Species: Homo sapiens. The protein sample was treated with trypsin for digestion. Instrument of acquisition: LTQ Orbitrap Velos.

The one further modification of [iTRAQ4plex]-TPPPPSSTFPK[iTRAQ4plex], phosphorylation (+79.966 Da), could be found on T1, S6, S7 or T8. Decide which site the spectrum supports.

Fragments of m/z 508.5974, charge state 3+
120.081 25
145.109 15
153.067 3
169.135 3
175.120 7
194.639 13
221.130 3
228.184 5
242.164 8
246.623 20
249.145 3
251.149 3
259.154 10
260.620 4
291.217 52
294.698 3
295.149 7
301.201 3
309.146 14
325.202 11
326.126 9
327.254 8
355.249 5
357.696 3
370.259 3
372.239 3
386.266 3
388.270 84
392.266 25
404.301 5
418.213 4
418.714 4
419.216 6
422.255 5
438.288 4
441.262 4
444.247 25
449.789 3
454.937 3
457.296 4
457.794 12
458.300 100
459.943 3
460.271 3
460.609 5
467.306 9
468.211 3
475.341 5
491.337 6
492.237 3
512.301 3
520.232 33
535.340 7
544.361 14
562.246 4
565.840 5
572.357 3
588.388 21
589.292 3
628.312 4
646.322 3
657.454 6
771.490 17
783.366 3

Modified at T1: [iTRAQ4plex]-T[Phospho]PPPPSSTFPK[iTRAQ4plex]. The site that agrees with b1 at 326.126 and b3 at 520.232 is T1 and not S6. b1 at 326.126 and b3 at 520.232 will fit T1 but will not fit S7. The modification must be on T1, not on T8, to fit b1 at 326.126 and b3 at 520.232.

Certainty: 99%
Ion assignments: 120.081 -> immonium F | 145.109 -> whole tag | 194.639 -> y2++ | 291.217 -> y1 | 325.202 -> b2-H3PO4 | 326.126 -> b1 | 370.259 -> y2-H2O | 388.270 -> y2 | 422.255 -> b3-H3PO4 | 492.237 -> a3 | 520.232 -> b3 | 535.340 -> y3 | 783.366 -> b6-H2O